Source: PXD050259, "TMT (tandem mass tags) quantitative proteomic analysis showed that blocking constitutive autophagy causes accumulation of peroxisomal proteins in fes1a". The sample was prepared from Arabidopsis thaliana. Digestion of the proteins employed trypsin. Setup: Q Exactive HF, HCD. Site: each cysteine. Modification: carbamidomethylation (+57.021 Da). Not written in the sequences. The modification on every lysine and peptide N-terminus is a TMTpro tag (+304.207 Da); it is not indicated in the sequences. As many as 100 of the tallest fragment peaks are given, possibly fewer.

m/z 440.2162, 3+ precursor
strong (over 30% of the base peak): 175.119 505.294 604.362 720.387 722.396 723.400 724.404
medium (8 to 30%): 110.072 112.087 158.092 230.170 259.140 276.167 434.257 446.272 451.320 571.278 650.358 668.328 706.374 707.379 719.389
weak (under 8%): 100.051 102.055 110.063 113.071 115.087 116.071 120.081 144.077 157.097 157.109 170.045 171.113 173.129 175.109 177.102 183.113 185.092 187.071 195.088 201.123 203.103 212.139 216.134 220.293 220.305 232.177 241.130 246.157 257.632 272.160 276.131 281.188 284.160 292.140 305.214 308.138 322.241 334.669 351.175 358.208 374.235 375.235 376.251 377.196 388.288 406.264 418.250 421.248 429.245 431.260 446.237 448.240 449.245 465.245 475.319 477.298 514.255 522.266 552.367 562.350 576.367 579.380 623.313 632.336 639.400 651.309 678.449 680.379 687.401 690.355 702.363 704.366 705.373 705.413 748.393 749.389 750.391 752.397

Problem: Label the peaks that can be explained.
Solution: 175.119 -> y1 +R, 246.157 -> y2 +A, 377.196 -> y3 +M, 514.255 -> y4 +H, 257.632 -> y4^2, 571.278 -> y5 +G, 668.328 -> y6 +P, 334.669 -> y6^2, 465.245 -> b1 +C, 522.266 -> b2 +G, 651.309 -> b3 +E, 157.109 -> y1-18, 158.092 -> y1-17, 623.313 -> a3, 102.055 -> E immonium, 110.072 -> H immonium, 112.087 -> R-17 immonium, 305.214 -> whole tag

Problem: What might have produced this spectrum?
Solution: CGEPGHMAR
Match confidence: firm

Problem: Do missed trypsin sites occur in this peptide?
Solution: No site was missed.

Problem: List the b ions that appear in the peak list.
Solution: b1, b2 and b3.

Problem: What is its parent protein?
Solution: Cold shock protein 2 (CSP2, Q41188), residues 134 to 142 (shared; other genes: 2).